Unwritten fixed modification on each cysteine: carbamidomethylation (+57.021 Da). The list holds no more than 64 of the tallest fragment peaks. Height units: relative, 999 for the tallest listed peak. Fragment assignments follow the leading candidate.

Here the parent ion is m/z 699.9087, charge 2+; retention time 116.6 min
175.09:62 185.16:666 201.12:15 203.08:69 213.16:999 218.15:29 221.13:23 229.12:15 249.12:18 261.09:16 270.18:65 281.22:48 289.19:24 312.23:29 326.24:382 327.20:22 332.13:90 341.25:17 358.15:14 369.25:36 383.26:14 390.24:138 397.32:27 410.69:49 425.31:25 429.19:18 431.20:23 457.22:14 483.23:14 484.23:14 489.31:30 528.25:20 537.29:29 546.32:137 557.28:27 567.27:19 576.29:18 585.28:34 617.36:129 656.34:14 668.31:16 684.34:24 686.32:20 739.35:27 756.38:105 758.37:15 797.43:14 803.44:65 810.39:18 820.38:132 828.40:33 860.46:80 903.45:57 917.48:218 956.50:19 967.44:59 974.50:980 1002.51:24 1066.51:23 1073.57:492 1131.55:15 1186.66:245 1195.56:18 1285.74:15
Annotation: 218.15: y2 +AK | 289.19: y3 +A | 390.24: y4 +T | 489.31: y5 +V | 546.32: y6 +G | 617.36: y7 +A | 803.44: y8 +W | 860.46: y9 +G | 917.48: y10 +G | 974.50: y11 +G | 1073.57: y12 +V | 537.29: y12²⁺ | 1186.66: y13 +I | 1285.74: y14 +V | 213.16: b2 +IV | 326.24: b3 +I | 425.31: b4 +V | 201.12: y2-NH3 | 956.50: y11-H2O | 185.16: a2 | 397.32: a4 | 270.18: internal IVG | 312.23: internal VIV | 327.20: internal IVGG | 358.15: internal GGGW | 369.25: internal VIVG
ID: IVIVGGGWAGVTAAK, firm, 99%
Modifications: none; Calculated monoisotopic mass: 1397.8031 Da; Mass error: -0.2 ppm; Bond coverage: 13 of 14; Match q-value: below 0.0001; From protein: Flavocytochrome C sulfide dehydrogenase (dhsU, O66598); Position in protein: 45-59; Taxon: Aquifex aeolicus; Residues the ladder does not order: A14-K15

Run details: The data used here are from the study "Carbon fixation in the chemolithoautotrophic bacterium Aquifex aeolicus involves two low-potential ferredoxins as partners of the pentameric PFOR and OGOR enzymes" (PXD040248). Sampled organism(s): Aquifex aeolicus. Recorded for this sample: strain: VF5; material: cells; medium: SME mineral medium with thiosulfate under H2/CO2; time: late exponential phase; extract: total protein extract (5% SDS), S-Trap digestion. Proteolysis: trypsin. Setup: Q Exactive, HCD.